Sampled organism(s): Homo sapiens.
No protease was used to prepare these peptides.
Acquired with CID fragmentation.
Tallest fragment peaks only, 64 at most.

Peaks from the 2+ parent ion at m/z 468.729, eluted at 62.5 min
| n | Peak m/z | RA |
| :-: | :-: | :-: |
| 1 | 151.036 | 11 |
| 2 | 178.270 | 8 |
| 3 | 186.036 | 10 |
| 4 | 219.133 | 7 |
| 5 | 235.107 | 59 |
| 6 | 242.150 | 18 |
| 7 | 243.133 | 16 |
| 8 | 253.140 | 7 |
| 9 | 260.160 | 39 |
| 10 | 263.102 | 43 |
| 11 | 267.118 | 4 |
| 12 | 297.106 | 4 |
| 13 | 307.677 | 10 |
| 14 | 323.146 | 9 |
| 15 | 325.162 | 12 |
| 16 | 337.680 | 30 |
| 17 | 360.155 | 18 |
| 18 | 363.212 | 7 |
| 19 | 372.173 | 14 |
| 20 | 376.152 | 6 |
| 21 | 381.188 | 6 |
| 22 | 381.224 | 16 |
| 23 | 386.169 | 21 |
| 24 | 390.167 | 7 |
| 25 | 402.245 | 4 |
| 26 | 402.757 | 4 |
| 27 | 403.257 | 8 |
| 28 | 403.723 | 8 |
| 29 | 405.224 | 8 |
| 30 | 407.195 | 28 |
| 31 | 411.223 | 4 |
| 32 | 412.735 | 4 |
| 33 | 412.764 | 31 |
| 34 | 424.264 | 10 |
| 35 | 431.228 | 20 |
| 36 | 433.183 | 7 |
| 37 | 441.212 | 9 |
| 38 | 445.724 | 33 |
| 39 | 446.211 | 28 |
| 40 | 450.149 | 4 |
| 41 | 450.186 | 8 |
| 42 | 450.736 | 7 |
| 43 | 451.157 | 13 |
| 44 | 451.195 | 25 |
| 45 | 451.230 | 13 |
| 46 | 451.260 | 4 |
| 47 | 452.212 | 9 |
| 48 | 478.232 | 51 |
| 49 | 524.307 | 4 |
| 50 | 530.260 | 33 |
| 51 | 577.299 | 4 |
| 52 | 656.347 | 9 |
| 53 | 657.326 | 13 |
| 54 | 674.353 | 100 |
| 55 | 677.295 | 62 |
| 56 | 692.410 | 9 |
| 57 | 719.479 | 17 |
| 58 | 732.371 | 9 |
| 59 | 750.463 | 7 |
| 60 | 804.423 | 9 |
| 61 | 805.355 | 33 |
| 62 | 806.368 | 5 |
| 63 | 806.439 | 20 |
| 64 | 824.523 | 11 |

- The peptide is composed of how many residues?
  The peptide is 8 residues long.

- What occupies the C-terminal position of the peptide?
  L/I, that is, leucine or isoleucine.

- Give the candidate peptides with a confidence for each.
  DFPVAM(+15.99)QI
Estimated probability: 99%

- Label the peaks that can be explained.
  a2 = 235.107, y2-H2O = 242.150, y2-NH3 = 243.133, y2 = 260.160, b2 = 263.102, b3 = 360.155, y3-NH3 = 390.167, y3 = 407.195, b4-H2O = 441.212, y4 = 478.232, b5 = 530.260, y5 = 577.299, y6-NH3 = 657.326, y6 = 674.353, b6 = 677.295, b7 = 805.355